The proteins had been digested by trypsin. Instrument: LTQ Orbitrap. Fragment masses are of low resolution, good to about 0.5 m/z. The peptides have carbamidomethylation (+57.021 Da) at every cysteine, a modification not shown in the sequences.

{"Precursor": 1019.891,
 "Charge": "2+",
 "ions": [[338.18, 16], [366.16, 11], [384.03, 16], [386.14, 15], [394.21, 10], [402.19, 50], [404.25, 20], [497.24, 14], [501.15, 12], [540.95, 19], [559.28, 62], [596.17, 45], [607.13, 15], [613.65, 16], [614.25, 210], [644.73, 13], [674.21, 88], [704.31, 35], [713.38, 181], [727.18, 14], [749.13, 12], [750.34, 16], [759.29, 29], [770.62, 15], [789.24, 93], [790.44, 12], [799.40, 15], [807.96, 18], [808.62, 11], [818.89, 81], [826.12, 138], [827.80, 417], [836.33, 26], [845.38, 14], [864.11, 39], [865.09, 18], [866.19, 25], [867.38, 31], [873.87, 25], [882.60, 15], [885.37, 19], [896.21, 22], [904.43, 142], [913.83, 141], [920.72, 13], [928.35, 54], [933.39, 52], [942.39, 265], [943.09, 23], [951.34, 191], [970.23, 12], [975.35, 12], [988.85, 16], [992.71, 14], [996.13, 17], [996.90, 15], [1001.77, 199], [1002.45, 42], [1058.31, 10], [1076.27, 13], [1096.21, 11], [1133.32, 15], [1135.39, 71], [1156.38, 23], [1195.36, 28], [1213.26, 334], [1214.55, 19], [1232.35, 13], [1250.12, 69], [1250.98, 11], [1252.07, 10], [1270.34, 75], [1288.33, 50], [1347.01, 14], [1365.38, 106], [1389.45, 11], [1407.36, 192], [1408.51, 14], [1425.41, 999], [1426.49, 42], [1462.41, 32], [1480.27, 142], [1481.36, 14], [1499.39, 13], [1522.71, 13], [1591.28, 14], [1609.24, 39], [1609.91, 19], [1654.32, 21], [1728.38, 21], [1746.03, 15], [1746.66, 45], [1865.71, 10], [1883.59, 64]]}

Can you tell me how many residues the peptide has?
The peptide has 19 residues.

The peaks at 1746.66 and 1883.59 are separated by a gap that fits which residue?
Observed 136.93, residue mass 137.06, matched to histidine (H).

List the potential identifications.
VIGDGGDPDGHDDDDEHHH 99%

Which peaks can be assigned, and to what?
559.28 -> y4, 596.17 -> b7-H2O, 614.25 -> b7, 674.21 -> y5, 704.31 -> y12-H2O^2+, 713.38 -> y12^2+, 789.24 -> y6, 818.89 -> y15-H2O^2+, 826.12 -> b9, 827.80 -> y15^2+, 873.87 -> b17^2+, 904.43 -> y7, 913.83 -> y17^2+, 942.39 -> b18^2+, 1002.45 -> b11-H2O, 1135.39 -> b12, 1156.38 -> y9, 1195.36 -> y10-H2O, 1213.26 -> y10, 1365.38 -> b14, 1407.36 -> y12-H2O, 1408.51 -> y12-H2O iso1, 1425.41 -> y12, 1426.49 -> y12 iso1, 1462.41 -> b15-H2O, 1480.27 -> b15, 1481.36 -> b15 iso1, 1654.32 -> y15, 1728.38 -> b17-H2O, 1746.66 -> b17, 1883.59 -> b18

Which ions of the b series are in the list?
b7, b9, b12, b14, b15, b17 and b18.

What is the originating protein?
Uncharacterized protein (OsJ_02582, A2ZVC0), residues 191 to 209 (not unique: other genes encoding it, 1).